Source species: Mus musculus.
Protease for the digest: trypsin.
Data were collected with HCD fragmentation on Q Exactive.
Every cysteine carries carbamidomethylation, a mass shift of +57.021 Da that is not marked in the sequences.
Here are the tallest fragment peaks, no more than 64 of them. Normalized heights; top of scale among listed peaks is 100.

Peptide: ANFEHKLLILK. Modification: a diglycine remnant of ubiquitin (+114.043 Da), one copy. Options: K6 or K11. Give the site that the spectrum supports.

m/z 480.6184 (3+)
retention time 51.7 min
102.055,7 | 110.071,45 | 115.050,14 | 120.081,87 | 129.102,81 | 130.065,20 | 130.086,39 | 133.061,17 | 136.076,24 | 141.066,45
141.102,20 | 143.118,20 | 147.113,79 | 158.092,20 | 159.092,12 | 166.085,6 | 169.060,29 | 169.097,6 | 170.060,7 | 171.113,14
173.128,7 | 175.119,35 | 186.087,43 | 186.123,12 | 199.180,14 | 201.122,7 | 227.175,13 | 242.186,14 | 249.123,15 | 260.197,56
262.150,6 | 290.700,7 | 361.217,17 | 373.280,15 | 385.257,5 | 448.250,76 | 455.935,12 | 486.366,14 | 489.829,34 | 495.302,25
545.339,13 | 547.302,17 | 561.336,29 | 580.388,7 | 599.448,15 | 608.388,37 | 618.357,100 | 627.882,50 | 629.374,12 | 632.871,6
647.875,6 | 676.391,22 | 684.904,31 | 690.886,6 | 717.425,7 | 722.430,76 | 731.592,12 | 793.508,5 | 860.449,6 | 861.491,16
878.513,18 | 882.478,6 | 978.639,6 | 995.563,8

The peptide is ANFEHK[GG]LLILK, with the modification on K6. The fragment evidence, y1+ at 147.113, y2+ at 260.197 and y5+ at 599.448, agrees with K6 but not with K11.

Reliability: secure
Labelled peaks:
y1+ 147.113
y2+ 260.197
y3+ 373.280
y4+ 486.366
y5+ 599.448
y7+ 978.639
y7++ 489.829
y9++ 627.882
y10++ 684.904
b2+ 186.087
y1-H2O+ 129.102
y1-NH3+ 130.086
y2-H2O+ 242.186
y8-H2O++ 545.339
y10-NH3++ 676.391
b2-NH3+ 169.060
a2+ 158.092
immonium E 102.055
immonium H 110.071
immonium F 120.081